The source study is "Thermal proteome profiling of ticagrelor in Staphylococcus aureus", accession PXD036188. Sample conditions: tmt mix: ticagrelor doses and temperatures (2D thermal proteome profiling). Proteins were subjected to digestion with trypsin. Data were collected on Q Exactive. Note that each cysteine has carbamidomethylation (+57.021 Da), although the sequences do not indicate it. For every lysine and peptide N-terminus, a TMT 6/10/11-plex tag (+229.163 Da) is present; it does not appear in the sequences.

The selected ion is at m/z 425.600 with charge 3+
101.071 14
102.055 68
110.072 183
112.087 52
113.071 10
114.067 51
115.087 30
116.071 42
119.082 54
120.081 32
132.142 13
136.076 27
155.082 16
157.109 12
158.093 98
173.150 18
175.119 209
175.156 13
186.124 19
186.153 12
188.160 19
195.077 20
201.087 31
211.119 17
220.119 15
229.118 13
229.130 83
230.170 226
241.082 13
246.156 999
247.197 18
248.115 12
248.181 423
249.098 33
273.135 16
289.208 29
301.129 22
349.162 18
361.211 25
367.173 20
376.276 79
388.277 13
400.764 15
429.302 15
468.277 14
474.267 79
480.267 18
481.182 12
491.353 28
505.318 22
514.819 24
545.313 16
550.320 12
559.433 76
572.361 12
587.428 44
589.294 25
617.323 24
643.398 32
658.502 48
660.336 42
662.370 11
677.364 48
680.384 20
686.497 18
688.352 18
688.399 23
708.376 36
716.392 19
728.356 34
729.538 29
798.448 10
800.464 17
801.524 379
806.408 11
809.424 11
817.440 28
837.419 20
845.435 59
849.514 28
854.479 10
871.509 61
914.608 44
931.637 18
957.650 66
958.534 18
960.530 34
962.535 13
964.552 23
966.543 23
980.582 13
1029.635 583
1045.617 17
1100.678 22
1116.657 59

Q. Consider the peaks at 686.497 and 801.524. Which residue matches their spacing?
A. Taking the difference yields 115.027, in agreement with aspartate (D), residue mass 115.027.

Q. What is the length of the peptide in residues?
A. Its length is 7 residues.

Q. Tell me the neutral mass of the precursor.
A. The calculation (m/z − 1.00728) × 3 returns 1273.778 Da.

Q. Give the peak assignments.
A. 175.119 -> y1, 246.156 -> y2, 474.267 -> y4, 589.294 -> y5, 587.428 -> b1, 686.497 -> b2, 801.524 -> b3, 914.608 -> b4, 1029.635 -> b5, 1100.678 -> b6, 157.109 -> y1-18, 158.093 -> y1-17, 229.130 -> y2-17, 559.433 -> a1, 658.502 -> a2, 229.118 -> internal DL, 112.087 -> immonium R-17, 230.170 -> intact tag

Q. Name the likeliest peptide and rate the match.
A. KVDLDAR
Match confidence: high, 99%
Close rivals: -

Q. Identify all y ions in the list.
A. y1, y2, y4 and y5.

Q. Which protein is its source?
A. Small ribosomal subunit protein uS3 (rpsC, P66552), residues 107 to 113.

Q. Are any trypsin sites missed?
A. 1: after K1.